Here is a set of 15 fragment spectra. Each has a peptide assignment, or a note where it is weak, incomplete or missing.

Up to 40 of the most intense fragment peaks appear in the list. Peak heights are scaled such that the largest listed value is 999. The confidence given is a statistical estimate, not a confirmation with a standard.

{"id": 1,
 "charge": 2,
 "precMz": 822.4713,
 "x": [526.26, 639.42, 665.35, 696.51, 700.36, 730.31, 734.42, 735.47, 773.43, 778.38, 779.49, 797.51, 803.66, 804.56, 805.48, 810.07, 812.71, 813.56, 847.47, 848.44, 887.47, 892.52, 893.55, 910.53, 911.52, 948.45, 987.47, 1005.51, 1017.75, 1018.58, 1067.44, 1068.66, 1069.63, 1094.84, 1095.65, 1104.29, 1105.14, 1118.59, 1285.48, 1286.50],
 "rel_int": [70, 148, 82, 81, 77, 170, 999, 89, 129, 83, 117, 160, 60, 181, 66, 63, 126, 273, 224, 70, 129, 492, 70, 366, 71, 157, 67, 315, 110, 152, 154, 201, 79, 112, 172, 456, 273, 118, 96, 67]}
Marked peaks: 734.42: y6 | 847.47: y7 +L | 948.45: y8 +T | 1005.51: y9 +G | 1118.59: y10 +I | 526.26: b5 | 639.42: b6 +I | 696.51: b7 +G | 797.51: b8 +T | 910.53: b9 +L | 987.47: y9-H2O | 779.49: b8-H2O | 892.52: b9-H2O | 813.56: precursor-H2O++ | 735.47: y6 M+1 | 848.44: y7 M+1 | 911.52: b9 M+1
Best match: GIILEIGTLPTNQFK, 0.90

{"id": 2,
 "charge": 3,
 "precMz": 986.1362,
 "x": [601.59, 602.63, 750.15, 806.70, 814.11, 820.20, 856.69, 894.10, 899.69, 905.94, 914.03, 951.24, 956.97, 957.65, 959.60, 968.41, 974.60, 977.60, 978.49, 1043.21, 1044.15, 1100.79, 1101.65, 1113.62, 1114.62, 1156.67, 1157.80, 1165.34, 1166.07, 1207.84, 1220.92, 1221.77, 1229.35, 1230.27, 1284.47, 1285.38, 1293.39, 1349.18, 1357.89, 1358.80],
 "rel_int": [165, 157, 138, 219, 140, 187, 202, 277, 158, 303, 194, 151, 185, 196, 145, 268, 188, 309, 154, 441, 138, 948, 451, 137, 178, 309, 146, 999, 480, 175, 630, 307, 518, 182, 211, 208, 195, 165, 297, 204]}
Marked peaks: 750.15: y13++ | 806.70: y14++ +L | 956.97: y17++ +SDV | 1043.21: y19++ +DG | 1100.79: y20++ +D | 1165.34: y21++ +E | 1229.35: y22++ +Q | 1293.39: y23++ +Q | 1357.89: y24++ +E | 1114.62: b20++ | 894.10: b16-H2O++
Best match: LEEQQEDDGSDVLNTMASHQIELINK, 0.90

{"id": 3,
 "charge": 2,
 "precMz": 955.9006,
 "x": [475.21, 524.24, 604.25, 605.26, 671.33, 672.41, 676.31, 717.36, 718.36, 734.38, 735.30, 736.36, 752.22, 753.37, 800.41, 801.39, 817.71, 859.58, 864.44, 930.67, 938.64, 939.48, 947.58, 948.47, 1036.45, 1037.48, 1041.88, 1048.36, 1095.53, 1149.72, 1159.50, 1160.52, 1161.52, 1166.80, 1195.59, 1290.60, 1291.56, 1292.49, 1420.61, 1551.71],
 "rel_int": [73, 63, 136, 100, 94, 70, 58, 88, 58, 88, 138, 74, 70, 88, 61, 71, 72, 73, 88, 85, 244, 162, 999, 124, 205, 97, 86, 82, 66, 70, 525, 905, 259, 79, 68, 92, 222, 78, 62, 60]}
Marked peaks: 524.24: y4 | 671.33: y5 +F | 800.41: y6 +E | 1159.50: y9 +PDF | 1290.60: y10 +M | 752.22: b6 | 475.21: b4-NH3 | 604.25: b5-NH3 | 734.38: b6-H2O | 735.30: b6-NH3 | 736.36: b6-NH3 M+1
Best match: QTFDEMPDFEFYEGR, 0.90

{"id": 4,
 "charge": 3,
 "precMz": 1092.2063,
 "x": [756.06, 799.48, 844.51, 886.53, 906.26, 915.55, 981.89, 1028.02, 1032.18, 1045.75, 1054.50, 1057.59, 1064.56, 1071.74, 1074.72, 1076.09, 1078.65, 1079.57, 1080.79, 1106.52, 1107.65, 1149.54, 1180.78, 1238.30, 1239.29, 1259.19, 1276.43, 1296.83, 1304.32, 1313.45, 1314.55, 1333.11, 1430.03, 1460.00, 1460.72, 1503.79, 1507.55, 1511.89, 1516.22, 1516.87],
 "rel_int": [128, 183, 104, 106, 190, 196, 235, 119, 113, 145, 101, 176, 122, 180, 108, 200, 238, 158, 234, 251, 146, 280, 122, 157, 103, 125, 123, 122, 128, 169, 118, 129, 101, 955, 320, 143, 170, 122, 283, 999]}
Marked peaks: 844.51: y7 | 915.55: y8 +A | 1078.65: y9 +Y | 1149.54: y10 +A | 1503.79: y14 | 981.89: y18++ | 1032.18: y19++ +T | 1313.45: b11 | 886.53: b15++ | 1180.78: b21++ | 1460.00: b26++ | 1516.22: b27++ +L | 1054.50: y28+++ or b19-H2O++ | 1079.57: y9 M+1 | 1314.55: b11 M+1
Best match: NLNSHLEM(+15.99)QETPFLTGPSLAYADC(+57.02)VLLPK, 0.90

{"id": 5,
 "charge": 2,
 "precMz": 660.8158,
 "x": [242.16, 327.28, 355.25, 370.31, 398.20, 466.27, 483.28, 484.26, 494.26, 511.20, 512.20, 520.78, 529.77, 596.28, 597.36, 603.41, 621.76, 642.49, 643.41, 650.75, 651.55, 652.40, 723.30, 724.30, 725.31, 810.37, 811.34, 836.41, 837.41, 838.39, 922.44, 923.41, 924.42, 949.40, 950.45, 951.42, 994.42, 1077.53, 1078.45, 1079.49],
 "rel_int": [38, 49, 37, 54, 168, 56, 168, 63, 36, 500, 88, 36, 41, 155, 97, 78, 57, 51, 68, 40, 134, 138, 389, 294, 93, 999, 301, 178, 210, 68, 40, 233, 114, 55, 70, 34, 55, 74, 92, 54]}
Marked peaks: 466.27: y4 | 810.37: y7 +PC(+57.02)S | 923.41: y8 +L | 994.42: y9 +A | 603.41: y11++ +PN | 327.28: b3 +DPN | 398.20: b4 +A | 511.20: b5 +L | 494.26: b5-NH3 | 837.41: b8-H2O | 370.31: a4 | 483.28: a5 | 651.55: precursor-H2O++ | 512.20: b5 M+1 | 811.34: y7 M+1 | 924.42: y8 M+1
Best match: DPNALPC(+57.02)STAFK, 0.90

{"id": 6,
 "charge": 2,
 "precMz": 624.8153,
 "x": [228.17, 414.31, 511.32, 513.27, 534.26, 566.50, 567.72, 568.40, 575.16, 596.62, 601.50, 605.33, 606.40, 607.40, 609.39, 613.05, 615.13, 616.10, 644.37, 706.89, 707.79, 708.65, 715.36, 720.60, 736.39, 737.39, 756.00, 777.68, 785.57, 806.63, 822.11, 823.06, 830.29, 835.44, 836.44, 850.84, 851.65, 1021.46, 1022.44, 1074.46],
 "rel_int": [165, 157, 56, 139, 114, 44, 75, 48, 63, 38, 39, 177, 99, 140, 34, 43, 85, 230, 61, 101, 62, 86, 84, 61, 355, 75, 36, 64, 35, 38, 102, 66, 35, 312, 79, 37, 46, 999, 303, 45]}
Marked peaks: 534.26: y4 | 605.33: y5 +A | 736.39: y6 +M | 835.44: y7 +V | 1021.46: y8 +W | 511.32: y8++ | 228.17: b2 +VQ | 414.31: b3 +W | 513.27: b4 +V | 644.37: b5 +M | 715.36: b6 +A | 830.29: b7 +D | 1074.46: b9 +MI | 616.10: precursor-H2O++ | 737.39: y6 M+1 | 836.44: y7 M+1 | 1022.44: y8 M+1
Best match: VQWVMADMIR, 0.99

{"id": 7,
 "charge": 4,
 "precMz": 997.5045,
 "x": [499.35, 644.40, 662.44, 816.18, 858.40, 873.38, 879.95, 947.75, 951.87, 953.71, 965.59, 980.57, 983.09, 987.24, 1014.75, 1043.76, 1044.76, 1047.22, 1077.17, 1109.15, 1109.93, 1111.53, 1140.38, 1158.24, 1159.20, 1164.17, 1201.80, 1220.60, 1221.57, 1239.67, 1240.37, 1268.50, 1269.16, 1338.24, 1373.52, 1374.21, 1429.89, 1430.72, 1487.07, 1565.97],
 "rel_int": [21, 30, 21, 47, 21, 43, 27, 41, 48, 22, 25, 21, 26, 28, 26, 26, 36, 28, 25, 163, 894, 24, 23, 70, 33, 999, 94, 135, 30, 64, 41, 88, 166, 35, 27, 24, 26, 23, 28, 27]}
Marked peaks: 965.59: y9 | 879.95: y17++ | 987.24: y19++ +TI | 1109.15: y21++ +ML | 1429.89: y27++ | 953.71: y27+++ | 1220.60: y35+++ | 1268.50: y37+++ +SG | 499.35: b6 | 662.44: b7 +Y | 858.40: b9 +PV | 644.40: b7-H2O | 1111.53: b12-H2O
Best match: ALSGGIYPVSAILANDEVMLTIKPGEHGSTYGGNPLGC(+57.02)K, 0.90

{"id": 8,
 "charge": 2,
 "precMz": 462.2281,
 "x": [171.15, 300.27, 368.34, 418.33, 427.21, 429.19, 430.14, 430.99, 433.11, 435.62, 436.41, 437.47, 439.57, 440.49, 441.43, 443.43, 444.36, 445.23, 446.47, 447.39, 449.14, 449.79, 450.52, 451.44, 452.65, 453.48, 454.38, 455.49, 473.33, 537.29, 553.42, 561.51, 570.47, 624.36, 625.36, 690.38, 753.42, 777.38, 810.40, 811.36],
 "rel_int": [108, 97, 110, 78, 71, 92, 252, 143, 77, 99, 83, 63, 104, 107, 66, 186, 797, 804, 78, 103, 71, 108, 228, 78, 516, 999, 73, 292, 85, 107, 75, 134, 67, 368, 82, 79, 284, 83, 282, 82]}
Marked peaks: 537.29: y5 | 624.36: y6 +S | 753.42: y7 +E | 810.40: y8 +G | 171.15: b2 +LG | 300.27: b3 +E | 777.38: b8 | 418.33: y4-H2O | 368.34: y7-H2O++ | 453.48: precursor-H2O++ | 625.36: y6 M+1 | 811.36: y8 M+1
Best match: LGESTM(+15.99)AAK, 0.99

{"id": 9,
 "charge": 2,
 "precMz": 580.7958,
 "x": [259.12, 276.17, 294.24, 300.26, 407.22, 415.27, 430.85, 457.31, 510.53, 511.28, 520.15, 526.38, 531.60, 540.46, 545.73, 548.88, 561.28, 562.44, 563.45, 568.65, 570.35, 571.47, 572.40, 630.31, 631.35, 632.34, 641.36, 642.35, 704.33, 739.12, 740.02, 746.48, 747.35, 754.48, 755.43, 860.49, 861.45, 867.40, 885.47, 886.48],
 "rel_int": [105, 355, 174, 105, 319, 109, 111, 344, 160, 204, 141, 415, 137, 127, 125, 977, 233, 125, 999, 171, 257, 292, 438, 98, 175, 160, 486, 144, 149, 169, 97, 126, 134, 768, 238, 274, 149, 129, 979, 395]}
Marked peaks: 294.24: y2 +FK | 457.31: y3 +Y | 570.35: y4 +L | 641.36: y5 +A | 754.48: y6 +L | 885.47: y7 +M | 276.17: b2 +M(+15.99)Q | 407.22: b3 +M | 520.15: b4 +L | 704.33: b6 +AL | 867.40: b7 +Y | 259.12: b2-NH3 | 642.35: y5 M+1 | 755.43: y6 M+1 | 886.48: y7 M+1
Best match: M(+15.99)QMLALYFK, 0.99

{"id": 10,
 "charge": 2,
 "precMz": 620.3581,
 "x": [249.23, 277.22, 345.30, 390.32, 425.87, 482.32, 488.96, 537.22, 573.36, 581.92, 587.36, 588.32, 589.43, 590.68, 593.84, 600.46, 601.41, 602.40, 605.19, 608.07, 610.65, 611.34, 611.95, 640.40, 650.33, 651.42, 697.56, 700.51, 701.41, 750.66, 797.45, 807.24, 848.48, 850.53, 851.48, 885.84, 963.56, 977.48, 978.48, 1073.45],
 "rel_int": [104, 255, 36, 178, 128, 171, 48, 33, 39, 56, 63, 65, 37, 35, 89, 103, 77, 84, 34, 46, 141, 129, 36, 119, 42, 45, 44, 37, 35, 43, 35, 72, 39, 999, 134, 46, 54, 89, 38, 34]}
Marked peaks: 640.40: y6 | 850.53: y8 +PL | 425.87: y8++ | 963.56: y9 +I | 482.32: y9++ | 277.22: b2 +IY | 390.32: b3 +I | 600.46: b5 +PL | 697.56: b6 +P | 249.23: a2 | 611.34: precursor-H2O++ | 851.48: y8 M+1
Best match: IYIPLPEAPAR, 0.90

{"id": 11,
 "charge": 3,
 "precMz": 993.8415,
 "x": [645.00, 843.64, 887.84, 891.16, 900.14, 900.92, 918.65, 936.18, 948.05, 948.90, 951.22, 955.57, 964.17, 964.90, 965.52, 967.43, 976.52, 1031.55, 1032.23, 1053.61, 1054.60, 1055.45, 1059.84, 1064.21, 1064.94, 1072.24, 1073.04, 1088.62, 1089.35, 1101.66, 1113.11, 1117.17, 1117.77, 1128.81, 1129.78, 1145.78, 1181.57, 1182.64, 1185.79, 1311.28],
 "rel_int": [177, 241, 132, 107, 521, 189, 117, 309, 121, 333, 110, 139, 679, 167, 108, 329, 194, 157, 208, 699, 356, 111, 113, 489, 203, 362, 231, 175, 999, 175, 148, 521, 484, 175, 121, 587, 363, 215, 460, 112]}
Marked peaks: 1053.61: y9 | 1181.57: y10 +Q | 843.64: b14++ | 900.14: b15++ +L | 964.17: b16++ +Q | 1311.28: b22++ | 918.65: y16-H2O++ | 1054.60: y9 M+1 | 1182.64: y10 M+1
Best match: DFDSWQPIHAAAC(+57.02)WLQPEILEILVK, 0.60

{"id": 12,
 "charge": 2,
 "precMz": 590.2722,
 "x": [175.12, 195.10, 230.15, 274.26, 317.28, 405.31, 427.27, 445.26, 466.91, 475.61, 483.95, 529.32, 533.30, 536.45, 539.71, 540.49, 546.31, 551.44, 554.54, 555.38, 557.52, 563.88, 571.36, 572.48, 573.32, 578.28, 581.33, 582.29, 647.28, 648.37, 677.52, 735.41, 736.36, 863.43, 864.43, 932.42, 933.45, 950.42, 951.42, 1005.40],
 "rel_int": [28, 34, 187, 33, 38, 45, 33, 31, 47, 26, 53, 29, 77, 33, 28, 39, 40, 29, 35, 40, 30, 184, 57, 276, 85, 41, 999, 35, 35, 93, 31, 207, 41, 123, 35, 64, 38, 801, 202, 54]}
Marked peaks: 175.12: y1 +R | 274.26: y2 +V | 405.31: y3 +M | 533.30: y4 +Q | 648.37: y5 +D | 735.41: y6 +S | 863.43: y7 +Q | 950.42: y8 +S | 230.15: b2 +TQ | 317.28: b3 +S | 445.26: b4 +Q | 647.28: b6 +SD | 1005.40: b9 +QMV | 932.42: y8-H2O | 427.27: b4-H2O | 581.33: precursor-H2O++ | 736.36: y6 M+1 | 864.43: y7 M+1 | 951.42: y8 M+1
Best match: TQSQSDQMVR, 0.99

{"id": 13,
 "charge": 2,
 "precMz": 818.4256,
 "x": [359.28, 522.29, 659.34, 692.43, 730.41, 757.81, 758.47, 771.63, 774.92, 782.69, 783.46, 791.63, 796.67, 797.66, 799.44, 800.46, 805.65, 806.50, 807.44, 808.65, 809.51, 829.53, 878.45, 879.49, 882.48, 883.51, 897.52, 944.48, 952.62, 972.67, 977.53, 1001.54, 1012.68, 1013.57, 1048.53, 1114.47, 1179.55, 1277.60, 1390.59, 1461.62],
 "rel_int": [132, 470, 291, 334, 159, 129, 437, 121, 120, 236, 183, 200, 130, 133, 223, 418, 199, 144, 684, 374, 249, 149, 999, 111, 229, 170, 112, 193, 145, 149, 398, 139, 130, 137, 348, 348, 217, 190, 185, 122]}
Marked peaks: 359.28: y3 +LAR | 522.29: y4 +Y | 692.43: y6 +GL | 807.44: y7 +D | 878.45: y8 +A | 977.53: y9 +V | 1048.53: y10 +A | 1179.55: y11 +M | 659.34: b6 | 758.47: b7 +V | 829.53: b8 +A | 944.48: b9 +D | 1001.54: b10 +G | 1114.47: b11 +L | 1277.60: b12 +Y | 1390.59: b13 +L | 1461.62: b14 +A | 730.41: a7 | 879.49: y8 M+1
Best match: VDEIMAVADGLYLAR, 0.99

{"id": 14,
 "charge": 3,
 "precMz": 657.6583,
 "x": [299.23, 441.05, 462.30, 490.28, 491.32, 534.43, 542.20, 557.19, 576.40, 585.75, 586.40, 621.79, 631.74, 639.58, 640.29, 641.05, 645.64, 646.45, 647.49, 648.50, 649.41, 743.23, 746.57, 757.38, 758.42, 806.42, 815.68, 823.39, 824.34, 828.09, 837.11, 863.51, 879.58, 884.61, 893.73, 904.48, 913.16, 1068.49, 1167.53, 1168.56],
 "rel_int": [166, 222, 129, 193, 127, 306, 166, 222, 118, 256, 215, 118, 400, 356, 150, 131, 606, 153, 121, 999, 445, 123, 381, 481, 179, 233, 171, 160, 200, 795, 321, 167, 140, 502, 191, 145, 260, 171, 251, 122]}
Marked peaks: 648.50: y6 | 806.42: y8 +GT | 534.43: y10++ +TC(+57.02) | 837.11: y16++ | 893.73: y17++ +L | 299.23: b3 +NAL | 462.30: b4 +Y | 904.48: b9 | 863.51: b17++ | 913.16: b18++ +V | 828.09: y16-H2O++ | 884.61: y17-H2O++ | 649.41: y6 M+1
Best match: NALYSNAAVTC(+57.02)GTPGTFVK, 0.90

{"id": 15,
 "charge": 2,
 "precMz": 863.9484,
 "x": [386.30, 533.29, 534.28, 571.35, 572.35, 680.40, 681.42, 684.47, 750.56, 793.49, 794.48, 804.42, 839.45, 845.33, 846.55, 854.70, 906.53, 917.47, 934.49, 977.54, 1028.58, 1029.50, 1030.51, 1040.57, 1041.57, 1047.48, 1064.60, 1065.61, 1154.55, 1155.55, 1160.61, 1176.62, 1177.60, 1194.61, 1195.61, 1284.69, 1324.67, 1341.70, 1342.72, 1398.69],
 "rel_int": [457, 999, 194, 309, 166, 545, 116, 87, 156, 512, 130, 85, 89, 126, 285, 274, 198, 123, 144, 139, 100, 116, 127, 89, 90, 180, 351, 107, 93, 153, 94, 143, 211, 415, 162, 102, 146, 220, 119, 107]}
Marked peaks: 386.30: y3 +PNR | 533.29: y4 +F | 680.40: y5 +F | 793.49: y6 +L | 906.53: y7 +I | 977.54: y8 +A | 1064.60: y9 +S | 1284.69: y11 +GY | 1398.69: y12 +N | 750.56: y13++ +T | 934.49: b9 | 1047.48: b10 +L | 1194.61: b11 +F | 1341.70: b12 +F | 804.42: b8-NH3 | 917.47: b9-NH3 | 1029.50: b10-H2O | 1030.51: b10-NH3 | 1176.62: b11-H2O | 1177.60: b11-NH3 | 1324.67: b12-NH3 | 534.28: y4 M+1 | 681.42: y5 M+1 | 794.48: y6 M+1 | 1065.61: y9 M+1 | 1195.61: b11 M+1 | 1342.72: b12 M+1
Best match: NLTNGYSAILFFPNR, 0.99

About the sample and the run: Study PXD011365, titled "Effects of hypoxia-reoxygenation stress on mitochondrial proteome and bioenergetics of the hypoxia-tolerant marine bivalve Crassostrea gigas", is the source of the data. Species: Magallana gigas. Digestion enzyme: trypsin. Expect fragment mass errors of up to 0.5 m/z.